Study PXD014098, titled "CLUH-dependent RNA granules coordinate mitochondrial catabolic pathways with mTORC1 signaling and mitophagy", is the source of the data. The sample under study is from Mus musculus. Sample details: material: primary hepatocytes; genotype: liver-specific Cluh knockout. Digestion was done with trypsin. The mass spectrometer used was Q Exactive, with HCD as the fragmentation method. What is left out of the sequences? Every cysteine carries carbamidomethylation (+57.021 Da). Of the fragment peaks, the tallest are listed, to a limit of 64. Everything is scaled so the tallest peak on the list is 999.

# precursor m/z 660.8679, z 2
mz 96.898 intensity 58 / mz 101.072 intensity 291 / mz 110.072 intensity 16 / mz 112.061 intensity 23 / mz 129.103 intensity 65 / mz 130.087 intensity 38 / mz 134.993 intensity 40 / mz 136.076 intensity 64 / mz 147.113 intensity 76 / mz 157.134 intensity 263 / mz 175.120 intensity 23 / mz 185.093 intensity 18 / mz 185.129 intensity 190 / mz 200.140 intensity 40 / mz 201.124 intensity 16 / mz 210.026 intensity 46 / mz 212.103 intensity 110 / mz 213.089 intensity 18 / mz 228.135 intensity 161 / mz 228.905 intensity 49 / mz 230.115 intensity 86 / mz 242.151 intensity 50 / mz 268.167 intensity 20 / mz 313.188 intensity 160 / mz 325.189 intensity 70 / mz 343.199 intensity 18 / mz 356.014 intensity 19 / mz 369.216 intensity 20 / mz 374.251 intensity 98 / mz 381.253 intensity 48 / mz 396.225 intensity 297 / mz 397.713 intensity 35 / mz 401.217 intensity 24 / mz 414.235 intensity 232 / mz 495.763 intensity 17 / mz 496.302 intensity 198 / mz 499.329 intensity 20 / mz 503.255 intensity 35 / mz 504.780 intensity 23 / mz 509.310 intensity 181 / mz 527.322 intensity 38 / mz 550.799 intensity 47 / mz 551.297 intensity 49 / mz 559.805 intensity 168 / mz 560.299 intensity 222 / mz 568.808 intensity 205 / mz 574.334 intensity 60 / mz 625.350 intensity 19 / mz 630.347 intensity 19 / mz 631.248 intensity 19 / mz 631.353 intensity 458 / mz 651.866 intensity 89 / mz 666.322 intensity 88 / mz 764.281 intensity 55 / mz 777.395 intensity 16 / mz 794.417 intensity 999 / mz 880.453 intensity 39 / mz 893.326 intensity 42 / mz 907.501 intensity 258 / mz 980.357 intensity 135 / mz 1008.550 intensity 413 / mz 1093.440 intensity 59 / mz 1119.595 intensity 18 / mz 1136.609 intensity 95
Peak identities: {"y1+ +K": 147.113, "y3+ +AR": 374.251, "y5+ +AE": 574.334, "y6+ +G": 631.353, "y7+ +Y": 794.417, "y7++": 397.713, "y8+ +I": 907.501, "y9+ +T": 1008.550, "y9++": 504.780, "y10+ +Q": 1136.609, "y10++": 568.808, "y11++ +L": 625.350, "b2+ +AL": 185.129, "b3+ +Q": 313.188, "b4+ +T": 414.235, "b5+ +I": 527.322, "y1-H2O+": 129.103, "y1-NH3+": 130.087, "y7-NH3+": 777.395, "y10-H2O++": 559.805, "y10-NH3++": 560.299, "b4-H2O+": 396.225, "b5-H2O+": 509.310, "a2+": 157.134, "a5+": 499.329, "parent-H2O++": 651.866, "int(QT-H2O)": 212.103, "int(QT)": 230.115, "int(LQ)": 242.151, "int(LQT-H2O)": 325.189, "int(LQT)": 343.199, "Imm-Q": 101.072, "Imm-Y": 136.076}
Call: ALQTIYGAEARK (0.99)
Explained intensity: 79%
Source protein: Succinate dehydrogenase [ubiquinone] flavoprotein subunit, mitochondrial (Sdha, Q8K2B3)
Location: 575-586
Measured neutral mass: 1319.721 Da
Specificity: one end was not made by the enzyme
Order not fixed by the main ion series: A8-E9, A10-R11